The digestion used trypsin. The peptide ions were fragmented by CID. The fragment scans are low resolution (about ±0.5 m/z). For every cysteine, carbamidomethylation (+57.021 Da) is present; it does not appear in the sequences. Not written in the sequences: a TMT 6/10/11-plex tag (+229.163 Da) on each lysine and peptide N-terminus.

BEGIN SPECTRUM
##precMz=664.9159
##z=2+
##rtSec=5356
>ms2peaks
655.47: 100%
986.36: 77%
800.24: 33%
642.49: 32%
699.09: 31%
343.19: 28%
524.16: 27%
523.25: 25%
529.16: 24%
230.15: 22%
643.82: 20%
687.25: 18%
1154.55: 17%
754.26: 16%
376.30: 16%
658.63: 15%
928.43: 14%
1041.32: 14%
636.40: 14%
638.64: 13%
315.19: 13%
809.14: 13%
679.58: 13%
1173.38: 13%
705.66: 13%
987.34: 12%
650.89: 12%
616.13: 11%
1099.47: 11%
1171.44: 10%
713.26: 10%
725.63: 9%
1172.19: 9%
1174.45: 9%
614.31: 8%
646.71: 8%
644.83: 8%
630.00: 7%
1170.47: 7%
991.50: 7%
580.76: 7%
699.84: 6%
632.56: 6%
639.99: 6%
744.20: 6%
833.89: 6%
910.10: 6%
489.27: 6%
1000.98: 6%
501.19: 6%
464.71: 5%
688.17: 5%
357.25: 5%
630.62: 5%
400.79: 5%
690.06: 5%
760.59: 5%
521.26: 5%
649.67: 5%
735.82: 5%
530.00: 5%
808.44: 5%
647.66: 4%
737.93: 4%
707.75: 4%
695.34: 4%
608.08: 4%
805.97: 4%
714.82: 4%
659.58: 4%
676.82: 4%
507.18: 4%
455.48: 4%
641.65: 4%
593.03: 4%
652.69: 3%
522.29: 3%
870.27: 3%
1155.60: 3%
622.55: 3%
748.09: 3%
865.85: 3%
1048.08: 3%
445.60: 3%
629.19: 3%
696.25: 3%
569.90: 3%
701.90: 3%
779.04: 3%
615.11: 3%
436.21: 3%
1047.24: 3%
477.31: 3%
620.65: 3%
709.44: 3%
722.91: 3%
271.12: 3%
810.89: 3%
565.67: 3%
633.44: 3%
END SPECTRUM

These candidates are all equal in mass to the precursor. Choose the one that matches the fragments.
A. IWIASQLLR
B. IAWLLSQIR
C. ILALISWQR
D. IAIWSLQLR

IWIASQLLR, choice A. b and y ions with a match: 12 for A, 6 for B, 5 for C and 8 for D.

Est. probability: 99%
What each peak is: 655.47 = precursor-H2O++; 986.36 = y8; 800.24 = y7 or b5; 642.49 = b3; 343.19 = b1; 529.16 = b2 or y4; 687.25 = y6; 1154.55 = b8; 928.43 = b6; 1041.32 = b7; 315.19 = a1; 987.34 = y8 isotope; 616.13 = y5; 713.26 = b4; 614.31 = a3; 501.19 = a2; 688.17 = y6 isotope; 695.34 = b4-H2O; 1155.60 = b8 isotope